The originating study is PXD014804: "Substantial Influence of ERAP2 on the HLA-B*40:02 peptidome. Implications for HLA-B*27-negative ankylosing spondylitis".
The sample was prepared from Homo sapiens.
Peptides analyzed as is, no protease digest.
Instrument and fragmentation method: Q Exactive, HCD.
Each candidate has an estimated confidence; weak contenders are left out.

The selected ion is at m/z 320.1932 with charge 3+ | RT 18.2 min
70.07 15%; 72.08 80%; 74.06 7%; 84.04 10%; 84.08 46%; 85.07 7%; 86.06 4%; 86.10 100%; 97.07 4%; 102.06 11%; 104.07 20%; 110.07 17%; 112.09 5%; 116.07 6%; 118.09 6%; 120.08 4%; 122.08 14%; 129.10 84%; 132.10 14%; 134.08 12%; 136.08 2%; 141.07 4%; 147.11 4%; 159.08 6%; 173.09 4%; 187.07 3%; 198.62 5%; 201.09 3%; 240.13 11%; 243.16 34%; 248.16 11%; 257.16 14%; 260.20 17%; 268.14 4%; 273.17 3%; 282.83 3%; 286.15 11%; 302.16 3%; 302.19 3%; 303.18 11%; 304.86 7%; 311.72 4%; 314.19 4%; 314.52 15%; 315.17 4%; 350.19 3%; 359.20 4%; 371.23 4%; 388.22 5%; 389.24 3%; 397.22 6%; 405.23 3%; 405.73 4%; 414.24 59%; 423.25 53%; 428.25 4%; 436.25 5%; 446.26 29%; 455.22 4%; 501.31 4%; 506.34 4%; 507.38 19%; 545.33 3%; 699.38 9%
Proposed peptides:
* REKVGEKL (99%)
Modifications: none; Formula: C41H75N13O13; Error: -3.1 ppm; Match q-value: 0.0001; Observed mass: 957.558 Da; Order taken from the database: R1-E2
Fragment ions: Imm-V 72.08; Imm-E-H2O 84.04; Imm-K-NH3 84.08; Imm-L/I 86.10; Imm-E 102.06; Imm-R-NH3 112.09; y1 132.10; internal GE-CO 159.08; internal GE 187.07; b3-H2O²⁺ 198.62; b4-H2O²⁺ 248.16; b4²⁺ 257.16; y2 260.20; b2-H2O 268.14; y5²⁺ 273.17; b2 286.15; p-H2O³⁺ 314.19; p-NH3³⁺ 314.52; internal GEK 315.17; b6²⁺ 350.19; y3-H2O 371.23; y3 389.24; b3-NH3 397.22; b7-H2O²⁺ 405.23; b7-NH3²⁺ 405.73; b3 414.24; y4-H2O 428.25; y4 446.26; y5 545.33; b6 699.38